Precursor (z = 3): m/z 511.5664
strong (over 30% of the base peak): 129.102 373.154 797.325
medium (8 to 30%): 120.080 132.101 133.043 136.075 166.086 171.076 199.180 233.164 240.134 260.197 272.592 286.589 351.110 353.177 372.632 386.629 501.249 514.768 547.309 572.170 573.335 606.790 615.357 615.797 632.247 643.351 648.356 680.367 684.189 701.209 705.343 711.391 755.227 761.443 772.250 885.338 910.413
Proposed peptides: {"C[Carbamidomethyl]GC[Carbamidomethyl]GHEALTGTEKL": 0.99}
Modifications: carbamidomethylation on C1 and carbamidomethylation on C3
Elemental formula: C61H101N19O23S2
Calculated mass: 1531.6759 Da
Precursor mass error: +0.9 ppm
Matched intensity: 30%
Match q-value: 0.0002
Species: Homo sapiens
Observed mass: 1531.677 Da
Stretches of unproven order: C1-H5, G10-E12
Peaks accounted for: {"y1": 132.101, "y2": 260.197, "y5": 547.309, "y6": 648.356, "y7": 761.443, "b5": 572.170, "b5++": 286.589, "b6": 701.209, "b6++": 351.110, "b7": 772.250, "b7++": 386.629, "b8": 885.338, "a1": 133.043}

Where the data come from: Origin (species): Homo sapiens. Digestion protease: chymotrypsin. Fragmentation: HCD; instrument: Orbitrap Eclipse.